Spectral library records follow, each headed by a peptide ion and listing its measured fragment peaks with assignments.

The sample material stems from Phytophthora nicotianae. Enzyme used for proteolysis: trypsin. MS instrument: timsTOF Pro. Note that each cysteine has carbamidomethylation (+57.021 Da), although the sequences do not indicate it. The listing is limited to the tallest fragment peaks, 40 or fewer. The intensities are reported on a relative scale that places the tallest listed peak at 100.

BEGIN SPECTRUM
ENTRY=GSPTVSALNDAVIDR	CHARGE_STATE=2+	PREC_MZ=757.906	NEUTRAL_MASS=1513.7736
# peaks
325.1480: 3 b4-H2O
343.1620: 4 b4
381.2480: 4
396.2280: 2
403.2310: 2 y3
414.2370: 3 a5
424.2220: 8 b5-H2O
442.2370: 7 b5
502.3030: 4 y4
558.2750: 4
572.3120: 4
582.2910: 4 b7-H2O
600.3000: 6 b7
688.3700: 3 y6
713.3850: 5 b8
725.3440: 2
749.3880: 2 prec-NH3++
750.3910: 3
759.8790: 4
802.4090: 22 y7
833.4350: 3
915.4940: 24 y8
975.5720: 6
986.5320: 19 y9
1019.4910: 3
1073.5649: 61 y10
1115.5710: 5
1116.5510: 49
1172.6360: 6 y11
1240.6240: 6
1273.6930: 2 y12
1293.5300: 2
1352.6520: 9
1370.7850: 93
1401.6620: 2
1457.7629: 3 y14
1471.7770: 6
1478.7380: 5
1496.7660: 29
1514.7670: 100
END SPECTRUM
Posterior probability: 0.90

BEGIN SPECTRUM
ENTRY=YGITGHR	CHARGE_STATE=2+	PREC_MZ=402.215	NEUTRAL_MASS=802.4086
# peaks
221.0950: 2 b2
278.1290: 2
303.6620: 2
313.1710: 2
334.1720: 2 b3
369.2080: 6 y3
370.2050: 2
377.1940: 1
380.1910: 2
418.2140: 2
470.2490: 40 y4
484.2540: 2
494.2240: 3
513.2390: 1
518.8200: 2
532.2700: 3
556.3100: 2
559.2390: 2
561.3140: 2
565.3290: 2 y5-H2O
571.3150: 2
573.2810: 2
583.3350: 25 y5
611.3530: 2
616.3570: 2
619.2960: 3
622.3510: 2 y6-H2O
623.3210: 11 y6-NH3
640.3570: 100 y6
641.5390: 1
642.7900: 3
673.3290: 4
689.3110: 9
691.2870: 4
699.3530: 2
703.3790: 2
713.3790: 1
747.3060: 2
803.4160: 11 prec
905.4380: 4
END SPECTRUM
Posterior probability: 0.95